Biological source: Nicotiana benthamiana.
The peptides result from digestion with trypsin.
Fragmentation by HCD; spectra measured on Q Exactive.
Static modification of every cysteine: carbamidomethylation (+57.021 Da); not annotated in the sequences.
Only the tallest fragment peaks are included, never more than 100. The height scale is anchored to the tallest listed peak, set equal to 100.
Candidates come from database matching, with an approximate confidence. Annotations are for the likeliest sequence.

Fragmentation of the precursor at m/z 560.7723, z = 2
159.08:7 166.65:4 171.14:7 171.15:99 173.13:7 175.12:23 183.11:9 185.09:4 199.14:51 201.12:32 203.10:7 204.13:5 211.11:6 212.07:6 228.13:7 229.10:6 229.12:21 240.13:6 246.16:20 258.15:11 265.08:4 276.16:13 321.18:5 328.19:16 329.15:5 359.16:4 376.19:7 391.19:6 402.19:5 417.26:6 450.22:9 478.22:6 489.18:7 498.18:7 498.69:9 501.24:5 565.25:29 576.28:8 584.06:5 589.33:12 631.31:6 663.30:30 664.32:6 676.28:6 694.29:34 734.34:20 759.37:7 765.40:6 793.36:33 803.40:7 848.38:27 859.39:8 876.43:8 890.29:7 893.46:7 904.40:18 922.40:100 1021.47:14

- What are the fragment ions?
  276.16  y2 +EK
391.19  y3 +D
478.22  y4 +S
565.25  y5 +S
694.29  y6 +E
793.36  y7 +V
922.40  y8 +E
1021.47  y9 +V
199.14  b2 +VV
328.19  b3 +E
258.15  y2-18
676.28  y6-18
904.40  y8-18
171.15  a2
201.12  int. VE-28
211.11  int. VE-18
229.12  int. VE

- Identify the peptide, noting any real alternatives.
  - VVEVESSDEK (almost certain)